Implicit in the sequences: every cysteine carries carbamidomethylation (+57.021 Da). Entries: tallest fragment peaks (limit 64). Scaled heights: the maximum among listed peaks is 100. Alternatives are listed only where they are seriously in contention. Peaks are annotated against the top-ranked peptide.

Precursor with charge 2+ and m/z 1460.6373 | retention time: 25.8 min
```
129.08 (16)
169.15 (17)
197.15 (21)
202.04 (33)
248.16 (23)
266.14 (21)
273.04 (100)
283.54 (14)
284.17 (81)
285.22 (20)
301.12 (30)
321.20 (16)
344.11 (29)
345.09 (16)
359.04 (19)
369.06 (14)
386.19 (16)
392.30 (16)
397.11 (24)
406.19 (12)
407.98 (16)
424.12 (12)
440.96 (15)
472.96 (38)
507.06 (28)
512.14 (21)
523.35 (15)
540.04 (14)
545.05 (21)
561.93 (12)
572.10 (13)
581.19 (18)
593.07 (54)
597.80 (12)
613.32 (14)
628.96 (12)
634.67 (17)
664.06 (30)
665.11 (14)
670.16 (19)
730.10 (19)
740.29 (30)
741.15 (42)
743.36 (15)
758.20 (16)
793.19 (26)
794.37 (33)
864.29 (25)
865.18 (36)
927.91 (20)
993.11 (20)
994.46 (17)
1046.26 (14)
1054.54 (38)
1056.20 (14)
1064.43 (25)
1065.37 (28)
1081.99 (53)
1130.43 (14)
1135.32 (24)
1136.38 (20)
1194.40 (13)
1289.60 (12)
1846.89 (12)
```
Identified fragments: y_1-18 at 129.08, b_2 at 202.04, y_2 at 248.16, b_3 at 273.04, b_4 at 344.11, y_3-18 at 359.04, b_5-17 at 424.12, b_5 at 440.96, a_6 at 512.14, b_6-17 at 523.35, b_6 at 540.04, y_5 at 593.07, y_6 at 664.06, y_6 13C at 665.11, b_8-18 at 740.29, b_8-17 at 741.15, b_8 at 758.20, y_7 at 793.19, y_8 at 864.29, y_9 at 993.11, y_10 at 1064.43, y_21^2 at 1081.99, y_11 at 1135.32, y_11 13C at 1136.38
Proposed peptides: {"SNAAPVSMPSLDDDNEAAAAEAEASEETK": "99%"}
Calculated mass: 2919.2564 Da
Cleavages seen: 14 of 28
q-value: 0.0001
Organism: Drosophila melanogaster
Order taken from the database: S1-N2, S7-M8, P9-A18, S25-E27, T28-K29

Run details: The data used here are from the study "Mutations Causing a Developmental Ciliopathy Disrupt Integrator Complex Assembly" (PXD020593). Organisms in this study: Drosophila melanogaster and Homo sapiens. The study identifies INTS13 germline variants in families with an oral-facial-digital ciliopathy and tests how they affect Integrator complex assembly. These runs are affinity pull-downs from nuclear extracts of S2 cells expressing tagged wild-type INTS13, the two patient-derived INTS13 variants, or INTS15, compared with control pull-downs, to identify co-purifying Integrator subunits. The proteins were cleaved with trypsin. Tandem mass spectra were obtained on Orbitrap Fusion. The fragment scans are low resolution (about ±0.5 m/z).